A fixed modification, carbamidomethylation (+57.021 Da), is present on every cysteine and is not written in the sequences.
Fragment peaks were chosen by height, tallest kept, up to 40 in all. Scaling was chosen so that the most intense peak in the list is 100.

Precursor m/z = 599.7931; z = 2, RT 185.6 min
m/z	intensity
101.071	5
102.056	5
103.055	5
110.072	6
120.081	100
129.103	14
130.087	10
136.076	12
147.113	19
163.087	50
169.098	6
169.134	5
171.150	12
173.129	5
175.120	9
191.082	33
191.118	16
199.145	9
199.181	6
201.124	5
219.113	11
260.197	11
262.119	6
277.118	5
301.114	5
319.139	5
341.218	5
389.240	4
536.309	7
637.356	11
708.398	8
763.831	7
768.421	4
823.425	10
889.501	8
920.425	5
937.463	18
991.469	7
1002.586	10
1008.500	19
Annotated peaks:
y1 +K 147.113
y2 +I 260.197
y3 +E 389.240
y4 +F 536.309
y5 +T 637.356
y6 +A 708.398
y7 +D 823.425
y8 +N 937.463
y9 +A 1008.500
b1 +[Carbamyl]-F 191.082
b2 +A 262.119
y1-H2O 129.103
y1-NH3 130.087
y9-NH3 991.469
a1 163.087
internal FE 277.118
internal AND 301.114
immonium E 102.056
immonium F 120.081
Peptide matches: {"[Carbamyl]-FANDATFEIK": 0.99}
Elemental formula: C54H79N13O18
Share of listed intensity explained: 69%
Precursor neutral mass: 1197.572 Da

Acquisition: The sample originates from Homo sapiens. Recorded for this sample: material: cell line; strain: IGROV1CP. Fragmentation used: HCD.